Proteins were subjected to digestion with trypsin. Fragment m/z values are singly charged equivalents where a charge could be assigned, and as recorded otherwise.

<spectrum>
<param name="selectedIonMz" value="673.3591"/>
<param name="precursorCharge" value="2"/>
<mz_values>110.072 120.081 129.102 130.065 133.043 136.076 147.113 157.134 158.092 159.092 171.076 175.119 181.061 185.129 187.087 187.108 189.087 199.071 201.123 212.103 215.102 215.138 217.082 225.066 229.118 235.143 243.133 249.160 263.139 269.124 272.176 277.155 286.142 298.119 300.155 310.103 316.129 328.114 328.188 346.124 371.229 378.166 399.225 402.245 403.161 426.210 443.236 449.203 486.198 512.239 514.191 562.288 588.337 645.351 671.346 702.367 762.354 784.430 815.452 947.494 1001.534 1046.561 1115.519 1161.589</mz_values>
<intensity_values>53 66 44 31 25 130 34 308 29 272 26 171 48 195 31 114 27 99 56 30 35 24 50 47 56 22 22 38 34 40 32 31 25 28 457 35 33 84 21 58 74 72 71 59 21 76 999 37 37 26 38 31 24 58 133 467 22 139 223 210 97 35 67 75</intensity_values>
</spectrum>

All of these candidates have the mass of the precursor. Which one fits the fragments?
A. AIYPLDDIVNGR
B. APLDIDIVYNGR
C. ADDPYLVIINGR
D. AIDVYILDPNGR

Option D: AIDVYILDPNGR. In terms of matched b and y ions, the counts are 3 for A, 1 for B, 1 for C and 11 for D.

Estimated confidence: 99%
Fragment matches: 136.076 [imm Y], 157.134 [a2], 158.092 [y1-NH3], 175.119 [y1], 185.129 [b2], 187.108 [DV-CO internal], 201.123 [ID-CO internal], 212.103 [PN internal], 215.102 [DV internal], 229.118 [ID internal], 235.143 [VY-CO internal], 249.160 [YI-CO internal], 263.139 [VY internal], 269.124 [PNG internal], 277.155 [YI internal], 300.155 [b3], 328.188 [IDV internal], 371.229 [a4], 378.166 [DVY internal], 399.225 [b4], 426.210 [y4-NH3], 443.236 [y4], 562.288 [b5], 671.346 [y6], 784.430 [y7], 947.494 [y8], 1046.561 [y9], 1161.589 [y10]